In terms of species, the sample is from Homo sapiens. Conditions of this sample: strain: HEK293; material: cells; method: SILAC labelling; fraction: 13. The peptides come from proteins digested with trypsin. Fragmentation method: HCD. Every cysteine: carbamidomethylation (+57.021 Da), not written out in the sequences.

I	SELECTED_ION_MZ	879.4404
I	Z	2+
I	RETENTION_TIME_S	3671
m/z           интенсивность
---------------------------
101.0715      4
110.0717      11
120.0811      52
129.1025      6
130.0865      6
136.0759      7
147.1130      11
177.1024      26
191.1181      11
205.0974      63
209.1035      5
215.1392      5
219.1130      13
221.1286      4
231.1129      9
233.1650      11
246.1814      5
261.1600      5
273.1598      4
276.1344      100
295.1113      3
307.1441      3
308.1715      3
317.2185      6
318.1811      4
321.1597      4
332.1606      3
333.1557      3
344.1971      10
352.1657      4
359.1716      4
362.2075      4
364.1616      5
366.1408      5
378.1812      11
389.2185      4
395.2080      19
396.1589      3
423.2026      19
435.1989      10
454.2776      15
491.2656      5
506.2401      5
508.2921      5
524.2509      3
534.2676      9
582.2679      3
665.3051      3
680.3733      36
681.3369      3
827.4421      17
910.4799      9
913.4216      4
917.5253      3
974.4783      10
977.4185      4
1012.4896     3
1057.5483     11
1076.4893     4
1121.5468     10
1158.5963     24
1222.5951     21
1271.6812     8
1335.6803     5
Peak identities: [(147.11, "y1"), (246.18, "y2"), (317.22, "y3"), (454.28, "y4"), (680.37, "y6"), (827.44, "y7"), (974.48, "y8"), (1121.55, "y9"), (1222.60, "y10"), (1335.68, "y11"), (205.10, "b2"), (276.13, "b3"), (423.20, "b4"), (129.10, "y1-H2O"), (130.09, "y1-NH3"), (910.48, "y8-CH4SO"), (1057.55, "y9-CH4SO"), (1158.60, "y10-CH4SO"), (1271.68, "y11-CH4SO"), (913.42, "b8-H2O"), (177.10, "a2"), (395.21, "a4"), (191.12, "int. FA-CO"), (209.10, "int. HA"), (215.14, "int. IT"), (219.11, "int. FA"), (233.17, "int. FI-CO"), (261.16, "int. FI"), (295.11, "int. FM[Oxidation]"), (308.17, "int. HAV"), (344.20, "int. FIT-H2O"), (362.21, "int. FIT"), (364.16, "int. PEH"), (396.16, "int. TFM[Oxidation]"), (435.20, "int. PEHA"), (534.27, "int. PEHAV"), (110.07, "imm(H)"), (120.08, "imm(F)")]
Proposed sequence: GFAFITFM[Oxidation]FPEHAVK
Chance of being right: 99%
Precursor mass error: +0.9 ppm; Matched intensity: 84%; Backbone bonds with an ion: 12 of 14; Organism: Homo sapiens; Order taken from the database: G1-F2, P10-E11